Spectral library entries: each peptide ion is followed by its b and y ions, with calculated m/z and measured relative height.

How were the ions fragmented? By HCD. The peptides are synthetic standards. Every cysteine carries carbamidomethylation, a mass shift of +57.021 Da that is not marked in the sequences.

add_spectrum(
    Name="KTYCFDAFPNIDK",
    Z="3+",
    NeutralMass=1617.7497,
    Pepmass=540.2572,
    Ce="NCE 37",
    mz=[586.320,262.140,293.663,375.224,489.267,553.244,815.339,886.376,147.113,733.388,700.312,393.213,804.425,230.150,367.198,277.126,919.452],
    intensity=[100,25,25,22,22,20,18,14,11,9,7,6,5,4,3,2,2],
    assignment=["y(5)","y(2)","y(5)^2","y(3)","y(4)","b(4)","b(6)","b(7)","y(1)","y(6)","b(5)","b(3)","y(7)","b(2)","y(6)^2","b(4)^2","y(8)"]
)

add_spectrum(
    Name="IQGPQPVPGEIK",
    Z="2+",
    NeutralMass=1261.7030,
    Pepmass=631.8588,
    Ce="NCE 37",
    mz=[543.314,739.435,242.150,260.197,1021.568,147.113,299.171,446.261,642.382,370.221,389.239,482.777,964.546,396.224],
    intensity=[100,31,17,14,10,8,7,3,3,2,2,2,2,1],
    assignment=["y(5)","y(7)","b(2)","y(2)","y(10)","y(1)","b(3)","y(4)","y(6)","y(7)^2","y(3)","y(9)^2","y(9)","b(4)"]
)

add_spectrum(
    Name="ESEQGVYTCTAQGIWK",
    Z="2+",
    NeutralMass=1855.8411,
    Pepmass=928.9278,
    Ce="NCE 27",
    mz=[1227.583,1064.519,1383.673,963.472,333.192,503.298,630.273,1326.651,803.441,531.205,631.356,702.393,147.113,756.369,217.082,474.183,793.336,1511.731,346.124,446.276,894.384,820.891,1524.663],
    intensity=[100,47,33,22,20,15,13,11,10,8,8,8,5,5,4,4,4,4,3,2,2,1,1],
    assignment=["y(10)","y(9)","y(12)","y(8)","y(2)","y(4)","b(6)","y(11)","y(7)","b(5)","y(5)","y(6)","y(1)","y(13)^2","b(2)","b(4)","b(7)","y(13)","b(3)","y(3)","b(8)","y(14)^2","b(14)"]
)

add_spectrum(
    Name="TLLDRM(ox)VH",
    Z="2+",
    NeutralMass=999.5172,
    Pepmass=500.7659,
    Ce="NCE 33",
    mz=[156.077,786.393,215.139,845.455,673.309,393.700,450.242,746.387,558.282,599.351,255.145,279.644,899.477,328.223,373.697,402.181,443.250],
    intensity=[100,70,54,25,24,21,21,13,10,10,5,5,4,2,2,1,1],
    assignment=["y(1)","y(6)","b(2)","b(7)","y(5)","y(6)^2","y(7)^2","b(6)","y(4)","b(5)","y(2)","y(4)^2","y(7)","b(3)","b(6)^2","y(3)","b(4)"]
)

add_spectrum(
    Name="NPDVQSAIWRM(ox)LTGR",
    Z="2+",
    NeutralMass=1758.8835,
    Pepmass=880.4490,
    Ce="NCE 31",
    mz=[717.388,774.901,175.119,426.198,232.140,327.130,825.410,333.188,554.257,593.308,1167.591,446.272,712.326,823.428,560.308,641.289,667.854,1585.779,764.882,793.393],
    intensity=[100,35,16,12,9,7,7,6,5,5,5,4,4,4,3,3,3,3,2,2],
    assignment=["y(12)^2","y(13)^2","y(1)","b(4)","y(2)","b(3)","b(8)","y(3)","b(5)","y(5)","b(10)","y(4)","b(7)","y(14)^2","y(9)^2","b(6)","y(11)^2","b(14)","b(13)^2","b(14)^2"]
)

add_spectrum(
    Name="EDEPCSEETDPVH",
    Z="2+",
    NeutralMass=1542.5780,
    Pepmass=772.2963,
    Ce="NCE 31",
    mz=[585.740,156.077,1170.473,352.198,913.390,245.077,697.315,1073.420,568.273,826.358,467.225,374.119,255.145,537.214],
    intensity=[100,50,38,37,31,19,17,15,14,14,8,5,4,4],
    assignment=["y(10)^2","y(1)","y(10)","y(3)","y(8)","b(2)","y(6)","y(9)","y(5)","y(7)","y(4)","b(3)","y(2)","y(9)^2"]
)

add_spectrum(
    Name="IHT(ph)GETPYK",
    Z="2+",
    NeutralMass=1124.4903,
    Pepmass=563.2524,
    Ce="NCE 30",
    mz=[506.710,251.150,407.229,694.341,508.277,147.113,875.355,719.276,310.176,618.228,432.164,979.392,1012.414,408.668,637.319],
    intensity=[100,54,22,20,15,13,13,8,6,5,4,3,3,2,1],
    assignment=["y(8)^2","b(2)","y(3)","y(6)","y(4)","y(1)","y(7)","b(6)","y(2)","b(5)","b(3)","b(8)","y(8)","b(7)^2","y(5)"]
)

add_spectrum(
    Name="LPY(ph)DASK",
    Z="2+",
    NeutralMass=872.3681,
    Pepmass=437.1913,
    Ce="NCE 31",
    mz=[380.649,760.291,147.113,663.239,305.182,420.209,234.145,569.201,211.144,640.238,727.270],
    intensity=[100,53,17,15,8,5,4,4,2,2,2],
    assignment=["y(6)^2","y(6)","y(1)","y(5)","y(3)","y(4)","y(2)","b(4)","b(2)","b(5)","b(6)"]
)

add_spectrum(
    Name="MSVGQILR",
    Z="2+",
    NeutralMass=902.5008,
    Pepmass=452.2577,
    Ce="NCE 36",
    mz=[586.367,772.468,685.436,175.119,219.080,401.287,529.346,288.203],
    intensity=[100,72,53,28,20,11,11,9],
    assignment=["y(5)","y(7)","y(6)","y(1)","b(2)","y(3)","y(4)","y(2)"]
)

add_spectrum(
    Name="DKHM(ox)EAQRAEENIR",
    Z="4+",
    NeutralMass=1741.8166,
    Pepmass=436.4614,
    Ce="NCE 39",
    mz=[175.119,543.786,608.307,508.268,402.246,288.203,531.289,731.368,381.188,444.238,660.331,191.098,244.129,339.181,606.775,681.825,728.318,329.137,500.572,542.254,543.271],
    intensity=[100,88,57,54,44,39,31,28,20,19,13,12,9,5,5,5,4,3,3,3,2],
    assignment=["y(1)","y(9)^2","y(10)^2","y(8)^2","y(3)","y(2)","y(4)","y(6)","b(3)","y(7)^2","y(5)","b(3)^2","b(2)","y(8)^3","b(10)^2","y(11)^2","b(12)^2","b(5)^2","y(12)^3","b(9)^2","y(13)^3"]
)

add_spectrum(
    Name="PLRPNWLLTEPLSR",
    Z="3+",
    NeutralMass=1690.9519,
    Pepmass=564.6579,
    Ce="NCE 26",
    mz=[702.378,472.288,815.462,439.256,764.420,877.504,382.714,601.330,495.798,990.588,236.648,546.322,578.341,367.245,408.235,610.843,797.957,175.119,375.235,928.546,1220.679,262.151,351.693,741.415,1091.636,211.144],
    intensity=[100,92,70,61,44,43,36,32,31,17,13,13,8,6,6,6,5,4,4,4,4,3,3,3,3,1],
    assignment=["y(6)","y(4)","y(7)","b(7)^2","b(6)","b(7)","b(6)^2","y(5)","b(8)^2","b(8)","y(4)^2","b(9)^2","b(5)","b(3)","y(7)^2","b(10)^2","y(13)^2","y(1)","y(3)","y(8)","b(10)","y(2)","y(6)^2","y(12)^2","b(9)","b(2)"]
)

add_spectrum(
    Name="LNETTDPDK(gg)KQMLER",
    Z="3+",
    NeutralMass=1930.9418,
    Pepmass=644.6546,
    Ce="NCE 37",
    mz=[629.832,676.345,1258.657,228.134,548.286,175.119,1046.578,523.792,687.346,1161.604,788.393,417.246,581.306,852.915,304.162,357.177,1373.684,737.870,909.936,804.440,458.225],
    intensity=[100,42,39,24,24,23,22,18,15,12,11,10,10,9,8,7,6,5,5,4,3],
    assignment=["y(9)^2","y(5)","y(9)","b(2)","y(4)","y(1)","y(7)","y(7)^2","y(10)^2","y(8)","y(12)^2","y(3)","y(8)^2","y(13)^2","y(2)","b(3)","y(10)","y(11)^2","y(14)^2","y(6)","b(4)"]
)

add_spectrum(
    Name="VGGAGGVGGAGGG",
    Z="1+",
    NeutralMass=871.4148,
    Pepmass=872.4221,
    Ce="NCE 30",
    mz=[399.199,498.267,375.162,588.274,683.347,342.177,474.231,531.252,716.332,285.156,555.289,773.354,740.369,214.119,612.310,190.082,318.141,261.119,659.311,797.390],
    intensity=[100,42,38,33,28,23,23,22,16,15,11,11,10,9,9,8,8,7,6,6],
    assignment=["b(6)","b(7)","y(6)","y(9)","b(10)","b(5)","y(7)","y(8)","y(11)","b(4)","b(8)","y(12)","b(11)","b(3)","b(9)","y(3)","y(5)","y(4)","y(10)","b(12)"]
)